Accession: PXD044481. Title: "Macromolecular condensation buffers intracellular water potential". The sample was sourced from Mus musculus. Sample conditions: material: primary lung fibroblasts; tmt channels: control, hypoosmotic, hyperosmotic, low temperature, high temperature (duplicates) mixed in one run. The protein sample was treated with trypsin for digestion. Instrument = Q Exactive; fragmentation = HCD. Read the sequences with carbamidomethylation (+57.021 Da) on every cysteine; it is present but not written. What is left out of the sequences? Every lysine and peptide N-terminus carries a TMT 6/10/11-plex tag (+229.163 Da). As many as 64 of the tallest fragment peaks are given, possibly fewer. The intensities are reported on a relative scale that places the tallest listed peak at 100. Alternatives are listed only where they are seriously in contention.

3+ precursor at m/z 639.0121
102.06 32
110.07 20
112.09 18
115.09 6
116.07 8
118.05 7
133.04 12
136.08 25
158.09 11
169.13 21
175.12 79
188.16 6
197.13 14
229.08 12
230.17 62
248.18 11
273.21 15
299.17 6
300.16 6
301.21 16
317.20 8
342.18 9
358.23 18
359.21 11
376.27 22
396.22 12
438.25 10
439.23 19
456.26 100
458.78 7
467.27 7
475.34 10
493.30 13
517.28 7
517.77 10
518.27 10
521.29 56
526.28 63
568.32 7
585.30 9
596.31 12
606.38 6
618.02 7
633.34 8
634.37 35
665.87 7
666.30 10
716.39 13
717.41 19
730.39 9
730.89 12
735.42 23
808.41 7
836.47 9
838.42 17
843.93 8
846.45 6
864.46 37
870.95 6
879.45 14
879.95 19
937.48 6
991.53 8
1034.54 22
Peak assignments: 175.12 = y1+ +R; 359.21 = y3+ +PS; 456.26 = y4+ +P; 585.30 = y5+ +E; 526.28 = y9++; 301.21 = b1+ +A; 358.23 = b2+ +G; 521.29 = b3+ +Y; 634.37 = b4+ +L; 735.42 = b5+ +T; 864.46 = b6+ +E; 665.87 = b10++; 730.39 = b11++ +E; 158.09 = y1-NH3+; 342.18 = y3-NH3+; 438.25 = y4-H2O+; 439.23 = y4-NH3+; 838.42 = y7-NH3+; 937.48 = y8-NH3+; 1034.54 = y9-NH3+; 517.28 = y9-H2O++; 517.77 = y9-NH3++; 717.41 = b5-H2O+; 846.45 = b6-H2O+; 273.21 = a1+; 493.30 = a3+; 606.38 = a4+; 836.47 = a6+; 633.34 = precursor-NH3+++; 169.13 = int. PV-CO; 197.13 = int. PV; 467.27 = int. PVNR; 596.31 = int. PVNRE; 102.06 = imm. E; 112.09 = imm. R-NH3; 136.08 = imm. Y; 230.17 = whole tag; 518.27 = y9-NH3++ 13C; 730.89 = b11++ 13C
Best candidate: AGYLTEPVNREPPSR (confidence 99%)
Modified residues: only the fixed ones; Calculated mass: 1914.0162 Da; Share of listed intensity explained: 77%; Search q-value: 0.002; Protein match: Glycerol-3-phosphate dehydrogenase, mitochondrial (Gpd2, Q64521); Organism: Mus musculus; Specificity: one end was not made by the enzyme; Stretches of unproven order: P7-R10, P13-S14